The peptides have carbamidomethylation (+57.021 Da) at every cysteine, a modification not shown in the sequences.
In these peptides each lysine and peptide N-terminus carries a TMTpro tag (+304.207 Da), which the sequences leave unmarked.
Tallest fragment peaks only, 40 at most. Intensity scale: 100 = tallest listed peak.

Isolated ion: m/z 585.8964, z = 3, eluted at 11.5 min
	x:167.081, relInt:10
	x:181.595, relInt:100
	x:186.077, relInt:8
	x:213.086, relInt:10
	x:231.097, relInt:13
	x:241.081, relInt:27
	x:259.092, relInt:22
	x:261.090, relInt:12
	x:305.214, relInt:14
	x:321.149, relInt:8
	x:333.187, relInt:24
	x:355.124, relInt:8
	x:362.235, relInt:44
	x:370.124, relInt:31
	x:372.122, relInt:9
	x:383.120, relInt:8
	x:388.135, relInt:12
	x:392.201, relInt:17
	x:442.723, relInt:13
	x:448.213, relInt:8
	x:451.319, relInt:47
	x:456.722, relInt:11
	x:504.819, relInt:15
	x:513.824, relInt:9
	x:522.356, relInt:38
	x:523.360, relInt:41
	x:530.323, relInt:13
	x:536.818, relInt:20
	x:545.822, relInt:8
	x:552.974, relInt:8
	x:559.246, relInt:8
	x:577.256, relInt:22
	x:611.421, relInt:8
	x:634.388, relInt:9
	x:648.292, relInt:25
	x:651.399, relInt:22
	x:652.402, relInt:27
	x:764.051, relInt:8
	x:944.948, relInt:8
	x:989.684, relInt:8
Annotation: y3 +ASR 333.187; y4 +D 448.213; y5 +E 577.256; y6 +A 648.292; b1 +G 362.235; b3 +PA 530.323; y5-18 559.246; intact tag 305.214
Top hit: GPAS[Phospho]DS[Phospho]EAEDASR
Estimated confidence: 0.99
Runners-up: none close
Modified residues: phosphorylation on S4 and phosphorylation on S6
Molecular formula: C57[13C]7H105N17[15N]2O34P2
Calculated monoisotopic mass: 1754.6722 Da
Precursor mass error: -2.8 ppm
Share of listed intensity explained: 21%
Cleavages seen: 6 of 12
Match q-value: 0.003
Protein's organism: Mus musculus

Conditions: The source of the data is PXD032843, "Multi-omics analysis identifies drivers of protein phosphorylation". The sample was prepared from Mus musculus. Conditions of this sample: strain: Collaborative Cross strains (mixed in multiplex); material: heart; treatment: fasted 6 hours; extract: Fe-NTA phosphopeptide enrichment; multiplexed samples: male and female mice of 58 Collaborative Cross strains plus pooled reference. Enzymatic digestion was performed using trypsin. Dissociation method: HCD.